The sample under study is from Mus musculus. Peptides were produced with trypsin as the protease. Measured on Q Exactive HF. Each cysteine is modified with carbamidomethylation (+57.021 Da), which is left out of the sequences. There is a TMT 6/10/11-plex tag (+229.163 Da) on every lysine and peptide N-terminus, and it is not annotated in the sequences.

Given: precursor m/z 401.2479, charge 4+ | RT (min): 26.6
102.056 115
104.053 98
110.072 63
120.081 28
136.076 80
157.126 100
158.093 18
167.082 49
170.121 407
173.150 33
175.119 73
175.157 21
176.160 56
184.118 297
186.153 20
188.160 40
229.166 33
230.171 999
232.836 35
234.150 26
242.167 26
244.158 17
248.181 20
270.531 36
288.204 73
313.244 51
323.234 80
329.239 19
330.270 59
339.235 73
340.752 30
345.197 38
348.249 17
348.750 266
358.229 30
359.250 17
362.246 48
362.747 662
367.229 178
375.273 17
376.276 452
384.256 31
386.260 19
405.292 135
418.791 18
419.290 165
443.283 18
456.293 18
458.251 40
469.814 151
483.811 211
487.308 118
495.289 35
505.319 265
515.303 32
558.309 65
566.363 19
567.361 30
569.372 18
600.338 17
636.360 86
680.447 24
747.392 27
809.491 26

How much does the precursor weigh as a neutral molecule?
The neutral mass is 1600.962 Da, from (m/z − 1.00728) × 4.

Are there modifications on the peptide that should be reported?
None.

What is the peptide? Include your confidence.
HKLEMEK
Assignment confidence: 99%

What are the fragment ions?
102.056 is imm. E, 104.053 is imm. M, 110.072 is imm. H, 184.118 is b1^2+, 230.171 is whole tag, 242.167 is b2^3+, 244.158 is y2-H2O^2+, 339.235 is a1, 359.250 is y1-NH3, 362.747 is b2^2+, 367.229 is b1, 376.276 is y1, 419.290 is b3^2+, 483.811 is b4^2+, 487.308 is y2-H2O, 505.319 is y2, 636.360 is y3, 747.392 is y4-H2O

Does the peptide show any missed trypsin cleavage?
1, C-terminal to K2.